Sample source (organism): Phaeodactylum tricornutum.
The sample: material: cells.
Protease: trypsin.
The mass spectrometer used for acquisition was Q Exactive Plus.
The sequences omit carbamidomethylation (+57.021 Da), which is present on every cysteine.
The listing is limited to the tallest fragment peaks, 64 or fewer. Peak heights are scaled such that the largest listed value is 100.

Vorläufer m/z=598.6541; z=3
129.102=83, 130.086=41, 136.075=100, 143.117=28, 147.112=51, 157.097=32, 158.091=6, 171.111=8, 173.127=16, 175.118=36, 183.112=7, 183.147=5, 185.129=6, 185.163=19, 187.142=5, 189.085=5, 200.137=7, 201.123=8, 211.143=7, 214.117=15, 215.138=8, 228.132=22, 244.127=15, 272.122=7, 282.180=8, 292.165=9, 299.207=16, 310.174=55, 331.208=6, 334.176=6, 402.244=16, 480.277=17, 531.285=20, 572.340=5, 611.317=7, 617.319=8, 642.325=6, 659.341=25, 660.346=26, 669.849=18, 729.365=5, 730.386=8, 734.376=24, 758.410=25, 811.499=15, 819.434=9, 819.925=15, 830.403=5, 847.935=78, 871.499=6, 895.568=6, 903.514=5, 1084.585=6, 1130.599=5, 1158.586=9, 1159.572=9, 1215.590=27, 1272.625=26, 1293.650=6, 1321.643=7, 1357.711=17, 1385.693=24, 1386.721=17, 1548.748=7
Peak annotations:
| m/z | ion |
|---|---|
| 147.112 | y1 |
| 310.174 | y2 |
| 480.277 | y4 |
| 611.317 | y5 |
| 669.849 | y11²⁺ |
| 734.376 | y12²⁺ |
| 819.434 | y14²⁺ |
| 847.935 | y15²⁺ |
| 157.097 | b2 |
| 214.117 | b3 |
| 130.086 | y1-NH3 |
| 292.165 | y2-H2O |
| 129.102 | a2 |
| 143.117 | internal GL-CO |
| 171.111 | internal GL |
| 173.127 | internal TV-CO |
| 183.112 | internal TV-H2O |
| 201.123 | internal TV |
| 228.132 | internal GGL |
| 334.176 | internal GLY |
| 136.075 | Y immonium |
Matches: {"VGGLETVERELMGLYK": 0.99}
Modified residues: none
Formula: C79H132N20O25S
Calculated monoisotopic mass: 1792.9393 Da
Mass error: +0.6 ppm
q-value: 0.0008
From protein: ATP synthase subunit O, mitochondrial (PTTT1_LOCUS46706, A0A8J9SHL9)
Protein positions: 63-78
Species: Phaeodactylum tricornutum
Measured neutral mass: 1792.940 Da
Order not fixed by the main ion series: T6-L11, G13-L14